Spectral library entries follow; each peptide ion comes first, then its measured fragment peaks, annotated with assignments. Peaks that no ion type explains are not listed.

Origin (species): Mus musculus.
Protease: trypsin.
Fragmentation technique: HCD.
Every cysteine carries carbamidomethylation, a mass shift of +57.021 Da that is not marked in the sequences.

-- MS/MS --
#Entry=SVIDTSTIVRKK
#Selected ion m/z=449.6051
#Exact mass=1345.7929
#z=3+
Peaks
129.10, 18 = y1-H2O+
130.09, 7 = y1-NH3+
147.11, 8 = y1+
159.11, 100 = a2+
161.09, 4 = int. TS-CO
171.08, 3 = int. TS-H2O
187.11, 16 = b2+
189.09, 8 = int. TS
199.07, 3 = int. DT-H2O
201.12, 8 = int. ID-CO
217.08, 5 = int. DT
229.12, 13 = int. ID
330.17, 3 = int. IDT
372.76, 3 = y6++
416.27, 5 = y7++
431.31, 4 = y3+
466.80, 8 = y8++
515.31, 3 = y9-H2O++
524.31, 8 = y9++
530.38, 11 = y4+
580.85, 6 = y10++
643.46, 10 = y5+
744.51, 12 = y6+
831.54, 13 = y7+
932.59, 9 = y8+
1047.62, 7 = y9+
Confidence: 0.99

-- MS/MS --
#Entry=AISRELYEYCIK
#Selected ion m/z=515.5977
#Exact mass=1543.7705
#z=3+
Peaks
102.06, 11 = immonium E
129.10, 46 = y1-H2O+
130.09, 32 = y1-NH3+
133.04, 26 = immonium C(cam)
136.08, 96 = immonium Y
147.11, 49 = y1+
157.13, 100 = a2+
185.13, 12 = b2+
244.17, 41 = a3+
260.20, 20 = y2+
293.11, 11 = int. YE
324.10, 11 = int. YC
420.23, 17 = y3+
529.31, 9 = a5+
557.30, 19 = b5+
583.29, 22 = y4+
642.39, 15 = a6+
670.39, 18 = b6+
680.83, 26 = y10++
712.33, 14 = y5+
Confidence: 0.99